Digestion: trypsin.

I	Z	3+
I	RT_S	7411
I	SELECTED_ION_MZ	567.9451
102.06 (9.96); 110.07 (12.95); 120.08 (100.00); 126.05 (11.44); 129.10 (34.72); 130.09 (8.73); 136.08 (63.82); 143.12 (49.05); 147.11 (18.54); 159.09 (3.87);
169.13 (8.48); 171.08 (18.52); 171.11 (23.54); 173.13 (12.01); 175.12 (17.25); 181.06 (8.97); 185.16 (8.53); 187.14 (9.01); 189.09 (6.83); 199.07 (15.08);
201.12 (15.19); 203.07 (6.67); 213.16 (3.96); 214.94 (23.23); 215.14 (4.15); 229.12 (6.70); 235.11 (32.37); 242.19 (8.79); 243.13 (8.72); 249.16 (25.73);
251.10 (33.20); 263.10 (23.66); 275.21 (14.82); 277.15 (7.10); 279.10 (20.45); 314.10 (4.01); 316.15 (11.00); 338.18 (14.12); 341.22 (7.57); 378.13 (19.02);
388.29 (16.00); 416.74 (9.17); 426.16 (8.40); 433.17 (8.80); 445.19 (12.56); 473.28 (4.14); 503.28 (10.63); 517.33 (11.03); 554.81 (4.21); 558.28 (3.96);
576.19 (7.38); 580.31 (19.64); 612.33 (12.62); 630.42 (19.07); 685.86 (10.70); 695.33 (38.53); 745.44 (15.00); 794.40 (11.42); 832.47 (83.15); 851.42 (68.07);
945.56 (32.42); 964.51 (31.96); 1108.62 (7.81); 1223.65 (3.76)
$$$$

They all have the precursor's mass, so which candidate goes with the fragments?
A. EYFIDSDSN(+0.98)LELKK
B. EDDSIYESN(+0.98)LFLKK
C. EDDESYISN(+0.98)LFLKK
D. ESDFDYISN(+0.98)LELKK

Choice D (ESDFDYISN(+0.98)LELKK). Looking at matched b and y ions, we get 8 for A, 3 for B, 3 for C and 15 for D.

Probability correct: 0.99
Fragment matches:
  147.11 y1 +K
  275.21 y2 +K
  388.29 y3 +L
  517.33 y4 +E
  630.42 y5 +L
  745.44 y6 +N(+0.98)
  832.47 y7 +S
  416.74 y7 2+
  945.56 y8 +I
  473.28 y8 2+
  1108.62 y9 +Y
  554.81 y9 2+
  1223.65 y10 +D
  612.33 y10 2+
  685.86 y11 2+ +F
  129.10 y1-H2O
  130.09 y1-NH3
  199.07 b2-H2O
  314.10 b3-H2O
  576.19 b5-H2O
  102.06 a1
  189.09 a2
  173.13 IS-CO internal
  201.12 IS internal
  203.07 SD internal
  215.14 LE-CO internal
  229.12 N(+0.98)L internal
  235.11 DF-CO internal
  242.19 LK internal
  243.13 LE internal
  249.16 YI-CO internal
  251.10 DY-CO internal
  263.10 DF internal
  277.15 YI internal
  279.10 DY internal
  316.15 ISN(+0.98) internal
  378.13 DFD internal
  426.16 FDY internal
  445.19 SN(+0.98)LE internal
  120.08 Imm-F
  136.08 Imm-Y